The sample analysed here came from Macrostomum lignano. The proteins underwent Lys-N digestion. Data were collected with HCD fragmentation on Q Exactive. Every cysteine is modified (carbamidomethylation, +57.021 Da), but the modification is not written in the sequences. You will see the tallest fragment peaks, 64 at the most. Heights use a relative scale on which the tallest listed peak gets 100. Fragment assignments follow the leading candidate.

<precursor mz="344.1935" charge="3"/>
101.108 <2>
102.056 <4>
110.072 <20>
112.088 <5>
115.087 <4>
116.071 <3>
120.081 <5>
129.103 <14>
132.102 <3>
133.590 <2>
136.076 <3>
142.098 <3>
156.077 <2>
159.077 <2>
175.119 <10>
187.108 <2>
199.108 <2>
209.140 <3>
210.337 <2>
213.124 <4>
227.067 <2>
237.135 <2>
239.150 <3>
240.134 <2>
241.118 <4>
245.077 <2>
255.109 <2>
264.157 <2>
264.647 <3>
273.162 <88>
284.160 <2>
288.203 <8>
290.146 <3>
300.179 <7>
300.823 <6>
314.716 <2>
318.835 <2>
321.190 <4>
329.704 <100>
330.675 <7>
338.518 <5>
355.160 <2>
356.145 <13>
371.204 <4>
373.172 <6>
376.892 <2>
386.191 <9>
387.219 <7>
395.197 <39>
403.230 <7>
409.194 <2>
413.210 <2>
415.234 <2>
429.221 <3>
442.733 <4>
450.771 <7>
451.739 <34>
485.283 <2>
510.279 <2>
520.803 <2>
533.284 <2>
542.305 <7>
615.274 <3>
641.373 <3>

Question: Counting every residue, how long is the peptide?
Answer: 8 amino acid residues.

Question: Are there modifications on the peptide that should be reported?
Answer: No modification to report.

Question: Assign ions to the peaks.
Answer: y1 +L (132.102), y2 +R (288.203), y3 +D (403.230), y5²⁺ +VR (329.704), y6²⁺ +D (387.219), y7²⁺ +E (451.739), b3 +KED (373.172), y4-NH3 (542.305), y5-NH3 (641.373), y5-NH3²⁺ (321.190), y7-H2O²⁺ (442.733), b2-H2O (240.134), b2-NH3 (241.118), b3-H2O (355.160), b3-NH3 (356.145), a1 (101.108), p-NH3³⁺ (338.518), internal ED-H2O (227.067), internal ED (245.077), internal DVR (371.204), imm E (102.056), imm R-NH3 (112.088)

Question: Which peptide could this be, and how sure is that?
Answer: KEDVRDRL, probability 99%

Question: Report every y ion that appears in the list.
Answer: y1, y2, y3, y5, y6 and y7.